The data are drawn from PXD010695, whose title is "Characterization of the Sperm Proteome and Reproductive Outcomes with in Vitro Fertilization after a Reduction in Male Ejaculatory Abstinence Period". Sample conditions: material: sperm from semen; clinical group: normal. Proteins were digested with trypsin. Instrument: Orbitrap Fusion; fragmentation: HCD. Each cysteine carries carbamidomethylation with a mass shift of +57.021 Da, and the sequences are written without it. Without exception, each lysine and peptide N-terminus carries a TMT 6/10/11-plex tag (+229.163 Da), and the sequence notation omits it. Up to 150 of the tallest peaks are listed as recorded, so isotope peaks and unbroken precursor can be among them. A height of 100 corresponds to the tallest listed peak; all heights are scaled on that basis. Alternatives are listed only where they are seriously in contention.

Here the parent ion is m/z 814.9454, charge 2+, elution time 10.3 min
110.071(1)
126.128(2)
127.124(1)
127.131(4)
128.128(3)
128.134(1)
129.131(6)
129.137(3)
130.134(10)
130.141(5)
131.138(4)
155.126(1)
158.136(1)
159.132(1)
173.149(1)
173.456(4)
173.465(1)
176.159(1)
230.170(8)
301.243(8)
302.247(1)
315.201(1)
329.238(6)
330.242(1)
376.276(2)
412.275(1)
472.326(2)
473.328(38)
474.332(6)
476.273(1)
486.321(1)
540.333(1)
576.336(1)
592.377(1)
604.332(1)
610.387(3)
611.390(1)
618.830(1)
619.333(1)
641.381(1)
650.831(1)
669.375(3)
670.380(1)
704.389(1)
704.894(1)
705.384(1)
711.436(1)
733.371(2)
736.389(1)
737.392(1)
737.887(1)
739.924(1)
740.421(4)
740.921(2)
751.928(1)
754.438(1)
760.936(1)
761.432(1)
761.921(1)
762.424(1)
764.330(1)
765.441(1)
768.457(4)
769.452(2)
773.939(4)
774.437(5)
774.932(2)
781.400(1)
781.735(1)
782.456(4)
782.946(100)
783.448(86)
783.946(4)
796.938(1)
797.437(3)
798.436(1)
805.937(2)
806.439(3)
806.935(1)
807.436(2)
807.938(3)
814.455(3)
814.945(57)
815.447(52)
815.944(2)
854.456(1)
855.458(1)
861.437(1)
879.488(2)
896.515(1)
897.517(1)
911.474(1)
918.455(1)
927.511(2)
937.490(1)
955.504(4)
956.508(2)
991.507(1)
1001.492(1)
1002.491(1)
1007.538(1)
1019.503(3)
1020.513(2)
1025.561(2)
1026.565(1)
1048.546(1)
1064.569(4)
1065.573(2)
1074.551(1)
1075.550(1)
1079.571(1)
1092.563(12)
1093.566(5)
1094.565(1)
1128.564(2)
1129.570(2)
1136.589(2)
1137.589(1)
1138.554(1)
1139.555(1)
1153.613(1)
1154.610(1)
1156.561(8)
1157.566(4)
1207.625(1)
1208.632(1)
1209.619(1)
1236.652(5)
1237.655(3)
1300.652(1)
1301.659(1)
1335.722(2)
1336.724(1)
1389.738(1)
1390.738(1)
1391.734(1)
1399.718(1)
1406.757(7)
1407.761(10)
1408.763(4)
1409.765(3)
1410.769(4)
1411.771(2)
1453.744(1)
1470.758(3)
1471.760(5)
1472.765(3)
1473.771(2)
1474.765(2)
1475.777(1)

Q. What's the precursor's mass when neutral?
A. A neutral mass of 1627.876 Da follows from (m/z − 1.00728) × 2.

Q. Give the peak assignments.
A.
* 376.28 = y(1) +K
* 473.33 = y(2) +P
* 610.39 = y(3) +H
* 711.44 = y(4) +T
* 768.46 = y(5) +G
* 896.52 = y(6) +Q
* 1025.56 = y(7) +E
* 1153.61 = y(8) +Q
* 1300.65 = y(9) +M[+15.9949]
* 650.83 = y(9) 2+
* 329.24 = b(1) +V
* 476.27 = b(2) +M[+15.9949]
* 604.33 = b(3) +Q
* 733.37 = b(4) +E
* 861.44 = b(5) +Q
* 918.46 = b(6) +G
* 1019.50 = b(7) +T
* 1156.56 = b(8) +H
* 592.38 = y(3)-H2O
* 879.49 = y(6)-NH3
* 1007.54 = y(7)-H2O
* 1136.59 = y(8)-NH3
* 1236.65 = y(9)-CH4SO
* 618.83 = y(9)-CH4SO 2+
* 412.28 = b(2)-CH4SO
* 540.33 = b(3)-CH4SO
* 669.38 = b(4)-CH4SO
* 797.44 = b(5)-CH4SO
* 854.46 = b(6)-CH4SO
* 955.50 = b(7)-CH4SO
* 1001.49 = b(7)-H2O
* 1092.56 = b(8)-CH4SO
* 1138.55 = b(8)-H2O
* 301.24 = a(1)
* 576.34 = a(3)
* 705.38 = a(4)
* 991.51 = a(7)
* 1128.56 = a(8)
* 782.95 = precursor-CH4SO 2+
* 805.94 = precursor-H2O 2+
* 806.44 = precursor-NH3 2+
* 814.95 = precursor 2+
* 110.07 = immonium H
* 230.17 = intact tag
* 126.13 = reporter ion
* 127.12 = reporter ion
* 127.13 = reporter ion
* 128.13 = reporter ion
* 128.13 = reporter ion
* 129.13 = reporter ion
* 129.14 = reporter ion
* 130.13 = reporter ion
* 130.14 = reporter ion
* 131.14 = reporter ion
* 302.25 = a(1) M+1
* 330.24 = b(1) M+1
* 474.33 = y(2) M+1
* 611.39 = y(3) M+1
* 619.33 = y(9)-CH4SO 2+ M+1
* 670.38 = b(4)-CH4SO M+1
* 783.45 = precursor-CH4SO 2+ M+1
* 783.95 = precursor-CH4SO 2+ M+2
* 798.44 = b(5)-CH4SO M+1
* 806.94 = precursor-NH3 2+ M+1
* 807.44 = precursor-NH3 2+ M+2
* 807.94 = precursor-NH3 2+ M+3
* 815.45 = precursor 2+ M+1
* 815.94 = precursor 2+ M+2
* 855.46 = b(6)-CH4SO M+1
* 897.52 = y(6) M+1
* 956.51 = b(7)-CH4SO M+1
* 1002.49 = b(7)-H2O M+1
* 1020.51 = b(7) M+1
* 1026.57 = y(7) M+1
* 1093.57 = b(8)-CH4SO M+1
* 1094.57 = b(8)-CH4SO M+2
* 1129.57 = a(8) M+1
* 1137.59 = y(8)-NH3 M+1
* 1139.56 = b(8)-H2O M+1
* 1154.61 = y(8) M+1
* 1157.57 = b(8) M+1
* 1237.66 = y(9)-CH4SO M+1
* 1301.66 = y(9) M+1

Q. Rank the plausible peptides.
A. VM[+15.9949]QEQGTHPK
Confidence in the match: 99%

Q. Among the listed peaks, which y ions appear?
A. y1, y2, y3, y4, y5, y6, y7, y8 and y9.

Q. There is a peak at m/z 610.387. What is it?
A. Peak at m/z 610.387, assigned y(3): the last 3 residues (HPK), charge 1+.

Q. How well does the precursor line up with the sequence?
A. Using the theoretical m/z of 814.9452, one obtains an error of +0.3 ppm.

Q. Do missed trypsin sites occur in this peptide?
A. The peptide contains none.